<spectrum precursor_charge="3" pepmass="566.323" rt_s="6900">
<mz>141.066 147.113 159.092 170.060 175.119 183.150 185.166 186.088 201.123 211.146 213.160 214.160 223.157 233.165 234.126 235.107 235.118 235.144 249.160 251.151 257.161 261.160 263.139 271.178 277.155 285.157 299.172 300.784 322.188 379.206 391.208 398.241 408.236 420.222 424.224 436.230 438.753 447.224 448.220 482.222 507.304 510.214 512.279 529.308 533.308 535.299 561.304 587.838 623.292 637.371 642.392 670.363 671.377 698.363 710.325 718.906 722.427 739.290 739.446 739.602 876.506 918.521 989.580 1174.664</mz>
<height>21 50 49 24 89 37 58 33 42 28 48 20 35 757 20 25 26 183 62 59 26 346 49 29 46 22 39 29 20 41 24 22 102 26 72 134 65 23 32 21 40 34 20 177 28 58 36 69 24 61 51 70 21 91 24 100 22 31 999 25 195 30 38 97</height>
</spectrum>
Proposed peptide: FLYVGGALHPLPSGLR
Match probability: 99%
Modifications: none; Calculated mass: 1695.9461 Da; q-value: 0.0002; Protein: Amine oxidase (Ppox, D3ZVN7); Species: Rattus norvegicus
Labelled peaks: 175.12 = y1, 183.15 = int PL-CO, 186.09 = int GGA, 211.15 = int PL, 223.16 = int LH-CO, 233.17 = a2, 235.12 = int HP, 235.14 = int YV-CO, 249.16 = int LY-CO, 251.15 = int LH, 261.16 = b2, 263.14 = int YV, 271.18 = y2-NH3, 277.16 = int LY, 285.16 = int VGGA, 299.17 = int GGAL, 322.19 = int ALH, 379.21 = int GALH, 424.22 = b3, 438.75 = y8++, 512.28 = y5-NH3, 529.31 = y5, 587.84 = y12++, 637.37 = y13++, 642.39 = y6, 718.91 = y14++, 722.43 = y7-NH3, 739.45 = y7, 876.51 = y8, 989.58 = y9, 1174.66 = y12

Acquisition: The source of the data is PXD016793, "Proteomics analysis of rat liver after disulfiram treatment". Material from Rattus norvegicus was analysed. Recorded for this sample: strain: Sprague-Dawley; material: liver; treatment: disulfiram; dose: 100 mg/kg body weight; medium: standard diet; time: 12 weeks. The proteins were cleaved with trypsin. Spectra were recorded on Q Exactive using HCD fragmentation.